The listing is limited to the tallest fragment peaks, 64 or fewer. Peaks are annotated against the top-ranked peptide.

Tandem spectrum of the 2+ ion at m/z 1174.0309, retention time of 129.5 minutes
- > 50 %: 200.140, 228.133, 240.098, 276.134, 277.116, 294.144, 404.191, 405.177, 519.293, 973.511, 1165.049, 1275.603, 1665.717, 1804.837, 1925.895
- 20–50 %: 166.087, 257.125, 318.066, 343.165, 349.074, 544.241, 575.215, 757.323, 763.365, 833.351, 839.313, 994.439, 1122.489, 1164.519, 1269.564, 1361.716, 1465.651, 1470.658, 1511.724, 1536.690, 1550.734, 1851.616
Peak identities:
y1	166.087
y2	294.144
b2	228.133
b3	343.165
b5	544.241
b13	1465.651
b14	1536.690
b15	1665.717
b15^2	833.351
b17	1925.895
y2-17	277.116
y3-17	405.177
y13-18^2	763.365
y17-17^2	994.439
a2	200.140
precursor-18^2	1165.049
QQ internal	257.125
Suggested sequence: NIDSNPYDTDKMAAEFIQQF - 90%
Elemental formula: C103H151N25O36S | Monoisotopic mass: 2346.0474 Da | Intensity explained: 47% | Cleavages seen: 9 of 19 | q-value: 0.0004 | Species: Cricetulus griseus | Neutral mass: 2346.047 Da | Specificity: one end was not made by the enzyme

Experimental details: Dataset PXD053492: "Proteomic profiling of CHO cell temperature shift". Sample from Cricetulus griseus. Sample conditions: strain: CHO-K1 (monoclonal antibody producing); material: cells; medium: SFM-II; treatment: 37 °C (no shift). Digestion enzyme: trypsin. For these measurements the instrument was Orbitrap Eclipse and fragmentation was done by HCD.